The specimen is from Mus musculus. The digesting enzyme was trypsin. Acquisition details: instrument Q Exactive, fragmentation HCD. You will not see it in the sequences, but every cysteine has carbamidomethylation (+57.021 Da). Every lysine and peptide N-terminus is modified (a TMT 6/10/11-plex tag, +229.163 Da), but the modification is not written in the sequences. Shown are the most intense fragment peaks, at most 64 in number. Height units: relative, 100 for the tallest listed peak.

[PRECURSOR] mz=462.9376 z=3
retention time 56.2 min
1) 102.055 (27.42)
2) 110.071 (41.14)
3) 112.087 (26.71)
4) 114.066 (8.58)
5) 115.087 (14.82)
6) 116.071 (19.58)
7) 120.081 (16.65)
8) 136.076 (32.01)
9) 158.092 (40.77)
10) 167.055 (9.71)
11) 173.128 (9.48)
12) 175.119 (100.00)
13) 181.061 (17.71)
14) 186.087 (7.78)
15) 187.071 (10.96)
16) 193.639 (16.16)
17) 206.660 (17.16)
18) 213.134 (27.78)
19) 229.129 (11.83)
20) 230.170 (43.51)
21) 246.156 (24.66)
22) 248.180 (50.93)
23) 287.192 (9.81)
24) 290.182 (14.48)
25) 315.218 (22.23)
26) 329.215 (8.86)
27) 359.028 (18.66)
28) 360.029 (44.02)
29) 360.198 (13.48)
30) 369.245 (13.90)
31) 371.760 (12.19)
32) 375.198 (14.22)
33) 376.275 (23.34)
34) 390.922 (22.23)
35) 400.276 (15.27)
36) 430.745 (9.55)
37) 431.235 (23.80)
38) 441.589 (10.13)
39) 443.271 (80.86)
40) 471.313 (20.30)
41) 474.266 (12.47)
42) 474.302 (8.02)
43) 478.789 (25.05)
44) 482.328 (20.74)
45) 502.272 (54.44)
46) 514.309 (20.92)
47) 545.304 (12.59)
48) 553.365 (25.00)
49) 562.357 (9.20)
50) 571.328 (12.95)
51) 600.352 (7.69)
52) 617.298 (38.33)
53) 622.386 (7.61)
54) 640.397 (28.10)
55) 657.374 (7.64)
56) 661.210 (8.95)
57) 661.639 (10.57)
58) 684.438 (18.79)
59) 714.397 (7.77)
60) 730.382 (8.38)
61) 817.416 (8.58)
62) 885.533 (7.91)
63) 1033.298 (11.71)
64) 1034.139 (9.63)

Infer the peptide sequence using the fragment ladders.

Taking the precursor at m/z 462.9376 with its charge of 3+, we get a neutral mass of 1385.791 Da.

y series (read from the C-terminus; start 19.018, water plus a proton):
y1 175.119: +156.101 = R
y2 246.156: +71.037 = A
y3 360.198: +114.042 = N
y4 431.235: +71.037 = A
y5 502.272: +71.037 = A
y6 617.298: +115.026 = D
y7 730.382: +113.084 = L/I
y8 817.416: +87.034 = S
Subtract the last y ion from the whole peptide (MH+): 569.38 = a gap of unknown composition

Result: <569.38>SLDAANAR, incomplete where a mass is shown. Mass does not tell L from I, so L stands for either.

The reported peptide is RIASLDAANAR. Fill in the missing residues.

569.38 Da is [TMT6plex]-RIA, whose residues add up to 569.385.
Its calculated mass is 1385.794 Da, and the precursor gives 1385.791.

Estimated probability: 0.99
Identified fragments: 175.119 (y1), 443.271 (b6^2), 502.272 (y5), 230.170 (cleaved tag), 158.092 (y1-NH3), 617.298 (y6), 640.397 (b4-NH3), 112.087 (R-NH3 immonium), 478.789 (b7^2), 553.365 (b3-NH3), 246.156 (y2), 431.235 (y4), 514.309 (b8^2), 482.328 (b2-NH3), 193.639 (b1^2), 360.198 (y3), 571.328 (b9^2), 229.129 (y2-NH3), 187.071 (internal-DA), 329.215 (b4^2), 817.416 (y8), 730.382 (y7), 885.533 (b6), 186.087 (internal-AN)
Another precursor seems to contribute: GLAEGGEAVEAR (3+), giving 375.198 (y3), 400.276 (b2), 471.313 (b3), 474.266 (y4), 545.304 (y5), 600.352 (b4), 657.374 (b5), 714.397 (b6)